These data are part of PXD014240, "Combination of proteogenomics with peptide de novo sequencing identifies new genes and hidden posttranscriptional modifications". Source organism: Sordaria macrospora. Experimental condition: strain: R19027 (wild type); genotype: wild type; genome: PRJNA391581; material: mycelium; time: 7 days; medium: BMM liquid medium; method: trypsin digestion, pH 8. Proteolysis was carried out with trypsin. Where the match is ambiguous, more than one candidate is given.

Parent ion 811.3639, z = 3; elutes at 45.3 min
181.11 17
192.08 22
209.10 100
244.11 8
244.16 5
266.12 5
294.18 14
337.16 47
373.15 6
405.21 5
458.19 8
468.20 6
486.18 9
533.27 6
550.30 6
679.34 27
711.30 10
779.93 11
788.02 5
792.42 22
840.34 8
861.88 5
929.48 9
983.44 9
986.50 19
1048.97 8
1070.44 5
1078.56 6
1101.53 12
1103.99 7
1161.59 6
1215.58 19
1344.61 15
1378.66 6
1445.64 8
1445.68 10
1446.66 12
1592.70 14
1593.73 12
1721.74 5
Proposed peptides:
1) AHQMGWEFTENDGHIEQQFK 0.99
PTMs: none; Formula: C107H150N30O34S; Monoisotopic mass: 2431.0651 Da; Mass error: +1.9 ppm; Bonds covered: 15 of 19; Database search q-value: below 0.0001; Species: Sordaria macrospora; Neutral mass: 2431.070 Da; Order taken from the database: A1-H2, G5-W6, F19-K20
Fragment annotation:
181.11 a2
209.10 b2
244.11 int(GW)
266.12 int(HQ)
294.18 y2
337.16 b3
373.15 int(GWE)
405.21 y3-NH3
468.20 b4
533.27 y4-NH3
550.30 y4
679.34 y5
711.30 b6
792.42 y6
840.34 b7
929.48 y7
986.50 y8
1101.53 y9
1215.58 y10
1344.61 y11
1445.68 y12